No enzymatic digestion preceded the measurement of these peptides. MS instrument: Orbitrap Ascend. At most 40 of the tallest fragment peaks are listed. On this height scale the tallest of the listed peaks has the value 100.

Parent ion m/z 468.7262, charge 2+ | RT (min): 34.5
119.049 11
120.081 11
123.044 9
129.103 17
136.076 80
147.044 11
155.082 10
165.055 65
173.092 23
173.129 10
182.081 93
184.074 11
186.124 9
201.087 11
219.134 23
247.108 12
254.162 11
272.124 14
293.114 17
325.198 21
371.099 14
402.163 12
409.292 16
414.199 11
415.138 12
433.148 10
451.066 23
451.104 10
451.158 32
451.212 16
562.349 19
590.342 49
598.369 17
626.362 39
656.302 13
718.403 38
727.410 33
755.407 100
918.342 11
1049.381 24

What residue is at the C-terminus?
Y = tyrosine.

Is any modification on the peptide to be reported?
No, none.

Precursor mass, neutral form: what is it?
Taking the proton mass 1.00728 off the m/z and then multiplying by 2 gives 935.438 Da.

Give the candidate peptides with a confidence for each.
AEAAAQNVY
Assignment confidence: 99%
Could also be: nothing close

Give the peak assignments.
182.081: y1
201.087: b2
272.124: b3
414.199: b5
656.302: b7
173.092: a2
136.076: Y immonium

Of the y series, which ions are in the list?
y1.